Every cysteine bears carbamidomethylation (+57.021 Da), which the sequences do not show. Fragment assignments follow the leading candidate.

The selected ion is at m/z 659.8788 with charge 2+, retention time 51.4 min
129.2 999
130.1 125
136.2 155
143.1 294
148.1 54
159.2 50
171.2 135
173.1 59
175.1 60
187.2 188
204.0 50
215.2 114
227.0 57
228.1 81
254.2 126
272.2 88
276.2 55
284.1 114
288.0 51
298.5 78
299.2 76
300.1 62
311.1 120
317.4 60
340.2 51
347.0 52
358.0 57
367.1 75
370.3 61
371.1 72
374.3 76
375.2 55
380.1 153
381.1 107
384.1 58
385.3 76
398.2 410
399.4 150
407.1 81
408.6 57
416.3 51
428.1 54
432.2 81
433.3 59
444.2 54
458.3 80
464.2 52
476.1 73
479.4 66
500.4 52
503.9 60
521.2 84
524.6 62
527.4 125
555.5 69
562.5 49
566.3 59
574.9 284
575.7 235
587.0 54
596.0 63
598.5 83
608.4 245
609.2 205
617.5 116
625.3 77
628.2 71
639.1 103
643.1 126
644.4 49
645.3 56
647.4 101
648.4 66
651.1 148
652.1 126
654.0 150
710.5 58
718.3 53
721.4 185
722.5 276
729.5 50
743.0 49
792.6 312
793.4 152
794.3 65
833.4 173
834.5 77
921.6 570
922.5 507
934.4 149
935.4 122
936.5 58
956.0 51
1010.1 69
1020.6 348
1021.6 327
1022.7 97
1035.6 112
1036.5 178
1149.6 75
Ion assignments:
mz,ion
175.1,y1
317.4,y3
374.3,y4
521.2,y5
608.4,y6
721.4,y7
792.6,y8
921.6,y9
1020.6,y10
574.9,y11^2
171.2,b2
398.2,b4
527.4,b5
598.5,b6
228.1,y2-H2O
380.1,b4-H2O
143.1,a2
370.3,a4
651.1,prec-H2O^2
399.4,b4 iso1
793.4,y8 iso1
Top hit: GLKVEALSFGAAR
Confidence: 0.99
Mods: none
Calculated monoisotopic mass: 1317.7405 Da
Intensity explained: 32%
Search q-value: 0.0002
Source protein: Uncharacterized protein (BK022_16915, A0A1S1P246)
Residues whose order the peaks leave open: G1-L2

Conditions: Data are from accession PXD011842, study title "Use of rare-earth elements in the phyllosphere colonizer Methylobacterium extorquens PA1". The sample is from Methylorubrum extorquens PA1. Conditions of this sample: strain: PA1; material: bacterial cells; setting: in planta (Arabidopsis thaliana phyllosphere). Digestion was done with trypsin. MS/MS on Orbitrap Fusion, fragmentation by HCD. Expect fragment mass errors of up to 0.5 m/z.